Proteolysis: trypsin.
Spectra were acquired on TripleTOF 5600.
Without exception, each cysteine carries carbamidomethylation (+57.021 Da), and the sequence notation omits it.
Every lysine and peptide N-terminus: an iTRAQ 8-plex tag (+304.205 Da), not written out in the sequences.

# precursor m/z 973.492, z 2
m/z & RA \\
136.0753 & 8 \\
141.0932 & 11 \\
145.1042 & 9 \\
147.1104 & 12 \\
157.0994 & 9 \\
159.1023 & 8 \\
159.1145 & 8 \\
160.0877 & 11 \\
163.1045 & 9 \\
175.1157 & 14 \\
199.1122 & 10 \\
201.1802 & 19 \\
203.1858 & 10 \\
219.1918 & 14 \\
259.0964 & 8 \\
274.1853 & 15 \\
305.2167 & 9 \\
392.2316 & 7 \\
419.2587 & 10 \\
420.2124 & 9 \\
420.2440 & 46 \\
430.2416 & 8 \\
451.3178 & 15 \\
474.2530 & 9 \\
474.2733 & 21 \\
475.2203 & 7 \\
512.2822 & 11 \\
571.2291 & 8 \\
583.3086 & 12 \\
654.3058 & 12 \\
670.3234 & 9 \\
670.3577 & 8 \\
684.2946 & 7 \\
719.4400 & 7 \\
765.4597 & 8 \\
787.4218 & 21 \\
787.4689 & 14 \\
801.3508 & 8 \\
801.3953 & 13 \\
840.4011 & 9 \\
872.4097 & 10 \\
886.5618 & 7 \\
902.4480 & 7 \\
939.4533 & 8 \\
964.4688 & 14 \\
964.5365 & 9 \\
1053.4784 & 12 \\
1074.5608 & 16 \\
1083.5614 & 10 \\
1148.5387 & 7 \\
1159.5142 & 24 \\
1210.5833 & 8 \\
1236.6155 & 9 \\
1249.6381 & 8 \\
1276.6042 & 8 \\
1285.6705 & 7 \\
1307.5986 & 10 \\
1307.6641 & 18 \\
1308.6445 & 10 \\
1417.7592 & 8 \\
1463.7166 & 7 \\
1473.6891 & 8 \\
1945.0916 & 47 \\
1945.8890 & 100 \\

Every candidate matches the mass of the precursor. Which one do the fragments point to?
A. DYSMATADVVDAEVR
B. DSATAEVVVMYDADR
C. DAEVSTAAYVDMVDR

Option: A; peptide: DYSMATADVVDAEVR. A count of matched b and y ions gives 12 for A, 3 for B and 2 for C.

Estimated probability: 0.99
Assignments: 136.08 [immonium Y], 175.12 [y1], 274.19 [y2], 420.24 [b1], 474.27 [y4], 583.31 [b2], 670.32 [b3], 670.36 [y6-H2O], 787.42 [y7], 872.41 [b5], 902.45 [y8], 964.47 [p-H2O²⁺], 1074.56 [y10], 1159.51 [b8], 1276.60 [y12]